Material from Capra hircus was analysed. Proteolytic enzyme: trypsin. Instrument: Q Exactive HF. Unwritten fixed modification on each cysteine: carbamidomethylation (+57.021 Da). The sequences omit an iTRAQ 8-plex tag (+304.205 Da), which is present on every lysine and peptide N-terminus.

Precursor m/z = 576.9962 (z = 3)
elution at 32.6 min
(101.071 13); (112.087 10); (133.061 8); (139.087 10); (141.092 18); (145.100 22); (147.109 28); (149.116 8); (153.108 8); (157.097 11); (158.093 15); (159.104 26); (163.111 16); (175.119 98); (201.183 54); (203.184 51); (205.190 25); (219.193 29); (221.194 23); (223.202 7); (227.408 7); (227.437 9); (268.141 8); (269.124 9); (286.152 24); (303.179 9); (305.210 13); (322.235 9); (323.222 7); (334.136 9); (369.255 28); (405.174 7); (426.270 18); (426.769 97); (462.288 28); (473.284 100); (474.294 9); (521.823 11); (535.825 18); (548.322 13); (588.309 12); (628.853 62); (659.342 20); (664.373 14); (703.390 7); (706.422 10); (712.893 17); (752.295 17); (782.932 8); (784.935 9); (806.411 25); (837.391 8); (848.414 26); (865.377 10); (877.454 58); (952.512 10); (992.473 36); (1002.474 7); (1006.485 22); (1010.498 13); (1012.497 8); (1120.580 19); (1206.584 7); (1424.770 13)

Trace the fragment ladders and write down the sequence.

The uncharged mass of the precursor at m/z 576.9962 (3+) is 1727.967 Da.

y series, reading in from the C-terminus, initial value water plus a proton (19.018):
y1 175.119: +156.101 = R
y2 303.179: +128.060 = Q
y4 473.284: +170.105 = perhaps A + V, or G + L/I (order unknown)
y5 588.309: +115.025 = D
y6 659.342: +71.033 = A
y7 806.411: +147.069 = F
y8 877.454: +71.043 = A
y9 992.473: +115.019 = D
Delta mass, final y ion to intact peptide (MH+): 736.50 = K(+304.21) with the terminal +304.21

So far the sequence reads KDAFAD[170.105]QR, with masses in place of the unread parts.

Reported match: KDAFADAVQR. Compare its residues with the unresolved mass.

AV accounts for the 170.105 gap (calc. 170.106).
Peptide mass: 1727.978 Da (calculated).

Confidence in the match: firm, 99%
Explained peaks: 473.284 [y4], 175.119 [y1], 426.769 [b2 2+], 628.853 [b6 2+], 877.454 [y8], 992.473 [y9], 369.255 [b1 2+], 462.288 [b3 2+], 806.411 [y7], 286.152 [y2-NH3], 659.342 [y6], 535.825 [b4 2+], 158.093 [y1-NH3], 664.373 [b7 2+], 101.071 [imm. Q], 305.210 [whole tag], 588.309 [y5], 112.087 [imm. R-NH3], 303.179 [y2], 334.136 [internal DAF], 405.174 [internal DAFA]